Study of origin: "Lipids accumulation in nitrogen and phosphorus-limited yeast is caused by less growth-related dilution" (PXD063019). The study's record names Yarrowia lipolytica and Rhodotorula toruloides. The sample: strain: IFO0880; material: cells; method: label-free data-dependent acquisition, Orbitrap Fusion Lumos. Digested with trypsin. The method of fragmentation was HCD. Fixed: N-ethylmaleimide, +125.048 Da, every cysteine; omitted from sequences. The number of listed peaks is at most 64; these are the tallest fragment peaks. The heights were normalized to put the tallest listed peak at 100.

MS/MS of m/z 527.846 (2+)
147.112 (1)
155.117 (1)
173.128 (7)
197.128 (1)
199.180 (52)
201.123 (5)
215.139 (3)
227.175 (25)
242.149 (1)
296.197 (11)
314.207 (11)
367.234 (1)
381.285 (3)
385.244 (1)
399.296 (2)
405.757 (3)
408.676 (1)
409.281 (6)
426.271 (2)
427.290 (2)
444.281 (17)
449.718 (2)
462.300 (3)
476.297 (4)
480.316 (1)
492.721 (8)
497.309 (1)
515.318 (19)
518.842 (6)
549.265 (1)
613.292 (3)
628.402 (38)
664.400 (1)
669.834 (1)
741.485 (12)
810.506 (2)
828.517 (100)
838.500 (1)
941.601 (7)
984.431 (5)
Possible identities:
- LLSILAPTVK, near certain, 99%
Chemical formula: C50H91N11O13
Calculated monoisotopic mass: 1053.6798 Da
Explained intensity: 89%
Cleavages seen: 7 of 9
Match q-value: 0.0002
Peak assignments: y8 828.517; a2 199.180; y6 628.402; b2 227.175; y5 515.318; y4 444.281; y7 741.485; b3 314.207; b3-H2O 296.197; y9 941.601; int. LS-CO 173.128; prec-H2O++ 518.842; b4-H2O 409.281; int. LS 201.123; y9-H2O++ 462.300; y8-H2O++ 405.757; b4 427.290; a4 399.296; y8-H2O 810.506; y4-H2O 426.271; y5-H2O 497.309; y1 147.112; int. SILA 385.244